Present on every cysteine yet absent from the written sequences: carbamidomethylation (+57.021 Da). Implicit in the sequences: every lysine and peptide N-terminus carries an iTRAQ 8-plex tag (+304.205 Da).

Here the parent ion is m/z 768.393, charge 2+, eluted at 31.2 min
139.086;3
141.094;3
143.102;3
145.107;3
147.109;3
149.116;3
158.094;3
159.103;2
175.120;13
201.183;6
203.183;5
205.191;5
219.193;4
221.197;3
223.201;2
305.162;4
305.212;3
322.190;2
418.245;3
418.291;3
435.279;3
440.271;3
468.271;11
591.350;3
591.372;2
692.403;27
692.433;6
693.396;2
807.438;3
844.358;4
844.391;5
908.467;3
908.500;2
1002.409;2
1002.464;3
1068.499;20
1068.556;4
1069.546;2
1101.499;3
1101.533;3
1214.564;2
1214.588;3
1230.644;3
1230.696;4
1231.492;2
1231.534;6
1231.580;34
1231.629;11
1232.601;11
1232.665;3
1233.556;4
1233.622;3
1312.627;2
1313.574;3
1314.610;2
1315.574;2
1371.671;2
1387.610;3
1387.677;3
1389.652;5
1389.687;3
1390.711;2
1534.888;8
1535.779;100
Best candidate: YCTDTGVLFR [99%]
Elemental formula: C61[13C]7H106N17[15N]O20S
Matched intensity: 26%
Bonds covered: 9 of 9
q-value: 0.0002
From protein: Xaa-Pro dipeptidase (PEPD, A0ABI7X4S9)
Residues: 109-118
Precursor neutral mass: 1534.771 Da
Stretches of unproven order: none
Peak assignments:
y1-NH3+ 158.094
y1+ 175.120
y2-NH3+ 305.162
y2+ 322.190
y3-NH3+ 418.245
y3+ 435.279
b1+ 468.271
y5+ 591.372
y6+ 692.403
y7+ 807.438
b4+ 844.391
y8+ 908.500
b6+ 1002.464
y9+ 1068.499
b7+ 1101.533
b8+ 1214.588

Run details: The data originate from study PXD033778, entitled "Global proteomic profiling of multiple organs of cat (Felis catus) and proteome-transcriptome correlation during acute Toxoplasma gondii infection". The sample under study is from Felis catus. Sample details: time: 7 days post-infection. enzyme=trypsin. MS instrument: TripleTOF 5600.